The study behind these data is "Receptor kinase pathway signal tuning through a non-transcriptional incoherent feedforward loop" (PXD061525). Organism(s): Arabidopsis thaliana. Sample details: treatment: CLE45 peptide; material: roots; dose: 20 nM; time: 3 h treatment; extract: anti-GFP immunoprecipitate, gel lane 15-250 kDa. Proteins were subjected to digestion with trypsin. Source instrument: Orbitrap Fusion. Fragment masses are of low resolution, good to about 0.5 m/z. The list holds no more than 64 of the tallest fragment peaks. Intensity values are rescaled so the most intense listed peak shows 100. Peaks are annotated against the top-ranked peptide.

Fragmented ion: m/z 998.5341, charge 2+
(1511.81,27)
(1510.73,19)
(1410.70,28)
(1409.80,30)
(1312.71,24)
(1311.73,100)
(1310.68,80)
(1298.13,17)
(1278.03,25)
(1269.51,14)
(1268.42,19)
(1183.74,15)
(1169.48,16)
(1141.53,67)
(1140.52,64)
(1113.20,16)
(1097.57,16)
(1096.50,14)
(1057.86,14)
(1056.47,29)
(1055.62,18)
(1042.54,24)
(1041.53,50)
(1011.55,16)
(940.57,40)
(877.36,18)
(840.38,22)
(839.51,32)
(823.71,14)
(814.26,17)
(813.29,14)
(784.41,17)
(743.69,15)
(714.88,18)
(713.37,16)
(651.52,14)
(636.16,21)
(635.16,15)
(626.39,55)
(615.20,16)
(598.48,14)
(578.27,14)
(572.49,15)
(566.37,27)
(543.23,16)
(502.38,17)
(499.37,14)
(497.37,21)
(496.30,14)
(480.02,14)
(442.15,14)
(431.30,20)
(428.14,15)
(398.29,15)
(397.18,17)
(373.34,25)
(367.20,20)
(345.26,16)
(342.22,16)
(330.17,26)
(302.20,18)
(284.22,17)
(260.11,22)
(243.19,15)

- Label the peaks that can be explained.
  b(3) = 260.11; a(4) = 345.26; b(4) = 373.34; y(5)-NH3 = 578.27; y(7) = 839.51; y(7)+i = 840.38; y(8) = 940.57; y(9) = 1041.53; y(9)+i = 1042.54; b(11) = 1056.47; y(10) = 1140.52; y(12) = 1310.68; y(13) = 1409.80; y(13)+i = 1410.70; y(14) = 1510.73

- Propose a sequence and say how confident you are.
  AMGILTVGIVTTPFSFEGR [99%]

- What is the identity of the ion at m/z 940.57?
  The m/z 940.57 peak is y(8), meaning the last 8 residues (TPFSFEGR), charge 1+.

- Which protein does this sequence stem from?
  Cell division protein FtsZ homolog 2-2, chloroplastic (FTSZ2-2, Q9LXJ0), residues 228 to 246 (shared; other genes: 3).

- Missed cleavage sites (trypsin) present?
  There are none.